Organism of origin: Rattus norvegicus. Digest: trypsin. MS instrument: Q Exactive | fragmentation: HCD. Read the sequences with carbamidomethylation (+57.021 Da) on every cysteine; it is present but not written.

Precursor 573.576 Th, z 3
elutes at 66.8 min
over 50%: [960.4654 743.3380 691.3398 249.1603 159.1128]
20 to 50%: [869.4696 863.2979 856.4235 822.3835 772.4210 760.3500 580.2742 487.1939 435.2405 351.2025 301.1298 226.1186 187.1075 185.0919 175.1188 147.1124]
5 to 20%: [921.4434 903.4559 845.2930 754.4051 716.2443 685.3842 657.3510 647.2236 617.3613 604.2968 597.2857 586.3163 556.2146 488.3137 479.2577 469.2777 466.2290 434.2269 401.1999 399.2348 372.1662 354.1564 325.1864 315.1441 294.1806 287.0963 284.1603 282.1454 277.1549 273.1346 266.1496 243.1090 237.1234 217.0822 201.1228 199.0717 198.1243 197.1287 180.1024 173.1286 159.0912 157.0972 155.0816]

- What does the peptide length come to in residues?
  Length: 14 residues.

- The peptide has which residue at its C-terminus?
  Residue: lysine (K).

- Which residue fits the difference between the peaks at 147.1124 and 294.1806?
  That is a gap of 147.0682, so it matches phenylalanine (F) (residue mass 147.0684).

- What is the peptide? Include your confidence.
  HYADCSEIYNDGFK 99%

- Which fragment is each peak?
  {"y1": 147.1124, "a2": 273.1346, "y2-NH3": 277.1549, "int(NDG)": 287.0963, "y2": 294.1806, "b2": 301.1298, "y3": 351.2025, "b3-H2O": 354.1564, "b3": 372.1662, "y4": 466.2290, "b4": 487.1939, "y5": 580.2742, "b5": 647.2236, "b6-H2O": 716.2443, "y6": 743.3380, "b7-H2O": 845.2930, "y7": 856.4235, "b7": 863.2979}

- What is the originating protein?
  Fibrinogen-like protein 1 (Fgl1, Q5M8C6), residues 81 to 94.

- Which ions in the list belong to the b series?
  b2, b3, b4, b5 and b7.

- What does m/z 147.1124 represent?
  Ion y1 is the peak at m/z 147.1124: the last residue (K), charge 1+.